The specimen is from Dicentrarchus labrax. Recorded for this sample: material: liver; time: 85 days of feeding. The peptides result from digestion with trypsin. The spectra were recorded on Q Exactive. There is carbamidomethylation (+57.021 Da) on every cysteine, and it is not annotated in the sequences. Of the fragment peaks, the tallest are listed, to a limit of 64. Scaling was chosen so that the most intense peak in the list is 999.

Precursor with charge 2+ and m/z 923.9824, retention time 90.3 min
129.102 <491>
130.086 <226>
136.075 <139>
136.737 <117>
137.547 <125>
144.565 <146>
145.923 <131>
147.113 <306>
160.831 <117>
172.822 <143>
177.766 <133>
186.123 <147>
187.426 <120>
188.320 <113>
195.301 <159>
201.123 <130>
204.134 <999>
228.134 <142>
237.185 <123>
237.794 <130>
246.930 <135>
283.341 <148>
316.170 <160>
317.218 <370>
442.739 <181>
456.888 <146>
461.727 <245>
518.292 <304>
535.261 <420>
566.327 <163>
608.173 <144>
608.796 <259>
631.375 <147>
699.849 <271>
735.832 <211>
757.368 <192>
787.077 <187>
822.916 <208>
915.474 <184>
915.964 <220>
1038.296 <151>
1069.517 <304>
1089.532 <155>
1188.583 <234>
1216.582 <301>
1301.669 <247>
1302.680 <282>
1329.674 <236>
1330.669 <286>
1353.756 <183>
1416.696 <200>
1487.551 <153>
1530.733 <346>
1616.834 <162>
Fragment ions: y1+ +K at 147.113, y2+ +G at 204.134, y3+ +I at 317.218, y5+ +SN at 518.292, y6+ +L at 631.375, b8++ at 461.727, b9+ +F at 1069.517, b9++ at 535.261, b10+ +F at 1216.582, b10++ at 608.796, b11+ +L at 1329.674, b12+ +S at 1416.696, b13+ +N at 1530.733, y1-H2O+ at 129.102, y1-NH3+ at 130.086, y2-H2O+ at 186.123, b12-H2O++ at 699.849, b13-NH3++ at 757.368, a10+ at 1188.583, a11+ at 1301.669, precursor-NH3++ at 915.474, int LS at 201.123, int NL at 228.134, a11+ isotope at 1302.680, b11+ isotope at 1330.669
Best hit: RGHTNNLEFFLSNIGK, very strong, 99%
Formula: C82H127N25O24
Precursor error: +0.9 ppm
Backbone bonds with an ion: 8 of 15
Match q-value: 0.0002